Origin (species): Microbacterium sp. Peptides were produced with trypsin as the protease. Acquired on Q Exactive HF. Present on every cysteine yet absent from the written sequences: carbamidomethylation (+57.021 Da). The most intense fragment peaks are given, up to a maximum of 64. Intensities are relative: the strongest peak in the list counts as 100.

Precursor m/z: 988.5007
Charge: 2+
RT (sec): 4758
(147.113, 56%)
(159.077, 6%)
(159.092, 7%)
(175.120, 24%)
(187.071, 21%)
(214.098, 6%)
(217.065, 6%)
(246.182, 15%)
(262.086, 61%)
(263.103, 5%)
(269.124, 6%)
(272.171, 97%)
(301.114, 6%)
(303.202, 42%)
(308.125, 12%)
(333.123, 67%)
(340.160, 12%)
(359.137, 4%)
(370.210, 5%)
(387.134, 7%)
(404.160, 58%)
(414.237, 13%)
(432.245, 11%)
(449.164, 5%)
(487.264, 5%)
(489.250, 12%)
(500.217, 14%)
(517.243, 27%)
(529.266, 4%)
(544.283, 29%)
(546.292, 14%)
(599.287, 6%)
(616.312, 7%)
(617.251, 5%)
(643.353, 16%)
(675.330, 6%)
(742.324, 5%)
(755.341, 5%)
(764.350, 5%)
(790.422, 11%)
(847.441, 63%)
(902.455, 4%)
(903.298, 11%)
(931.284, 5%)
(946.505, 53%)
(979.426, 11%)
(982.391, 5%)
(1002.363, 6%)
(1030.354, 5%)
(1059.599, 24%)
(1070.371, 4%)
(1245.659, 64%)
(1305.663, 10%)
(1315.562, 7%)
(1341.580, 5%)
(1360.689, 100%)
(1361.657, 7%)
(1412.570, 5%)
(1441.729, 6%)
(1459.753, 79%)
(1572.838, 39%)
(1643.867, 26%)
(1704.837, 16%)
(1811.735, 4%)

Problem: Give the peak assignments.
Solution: 175.12 = y(1)+ +R; 487.26 = y(5)+; 544.28 = y(6)+ +G; 643.35 = y(7)+ +V; 790.42 = y(8)+ +F; 847.44 = y(9)+ +G; 946.51 = y(10)+ +V; 1059.60 = y(11)+ +I; 1245.66 = y(13)+ +GE; 1360.69 = y(14)+ +D; 1459.75 = y(15)+ +V; 1572.84 = y(16)+ +L; 1643.87 = y(17)+ +A; 262.09 = b(2)+ +M(ox)N; 333.12 = b(3)+ +A; 404.16 = b(4)+ +A; 517.24 = b(5)+ +L; 616.31 = b(6)+ +V; 269.12 = b(3)-CH4SO+; 340.16 = b(4)-CH4SO+; 387.13 = b(4)-NH3+; 500.22 = b(5)-NH3+; 599.29 = b(6)-NH3+; 489.25 = a(5)+; 159.08 = internal GE-CO; 187.07 = internal GE; 370.21 = internal NAAL

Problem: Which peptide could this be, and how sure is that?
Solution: M(ox)NAALVDGEIVGFVGSGPAR
ID confidence: almost certain, 98%

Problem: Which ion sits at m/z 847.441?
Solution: The peak at m/z 847.441 is the ion y(9)+, which here means the last 9 residues (GFVGSGPAR), charge 1+.

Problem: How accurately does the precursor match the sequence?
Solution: The deviation from the calculated m/z of 988.4989 is +1.8 ppm.